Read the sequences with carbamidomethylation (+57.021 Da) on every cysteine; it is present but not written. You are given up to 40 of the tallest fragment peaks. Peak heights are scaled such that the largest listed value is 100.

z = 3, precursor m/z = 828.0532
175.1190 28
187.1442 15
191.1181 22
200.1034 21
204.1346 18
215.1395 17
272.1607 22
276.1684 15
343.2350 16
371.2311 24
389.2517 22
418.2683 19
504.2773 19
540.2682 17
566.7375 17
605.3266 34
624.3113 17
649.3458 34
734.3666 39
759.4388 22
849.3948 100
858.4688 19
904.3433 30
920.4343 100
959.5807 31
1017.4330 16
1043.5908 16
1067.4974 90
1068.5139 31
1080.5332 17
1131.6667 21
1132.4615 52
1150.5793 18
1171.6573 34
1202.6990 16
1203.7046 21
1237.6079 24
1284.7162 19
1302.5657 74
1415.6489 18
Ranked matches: {"MLEHDYDIDLGLFADETDLTR": "99%"}
Modifications: none; Molecular formula: C108H164N26O39S; Theoretical neutral mass: 2481.1370 Da; Mass error: +0.3 ppm; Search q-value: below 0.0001; Species: Paracoccus denitrificans; Neutral mass: 2481.138 Da
Assignments:
ion	m/z
y1	175.1190
y2	276.1684
y3	389.2517
y4	504.2773
y5	605.3266
y6	734.3666
y7	849.3948
y8	920.4343
y9	1067.4974
y11	1237.6079
b7	904.3433
b8	1017.4330
b9	1132.4615
b9²⁺	566.7375
b11	1302.5657
b12	1415.6489
internal LT-CO	187.1442
internal LT	215.1395

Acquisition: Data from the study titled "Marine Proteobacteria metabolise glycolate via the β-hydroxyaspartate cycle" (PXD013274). Sample origin: Paracoccus denitrificans PD1222. Sample details: strain: PD1222; material: cells; time: mid-exponential phase; extract: SDS lysate, tryptic peptides (SP3). Protease for the digest: trypsin. Run on Q Exactive.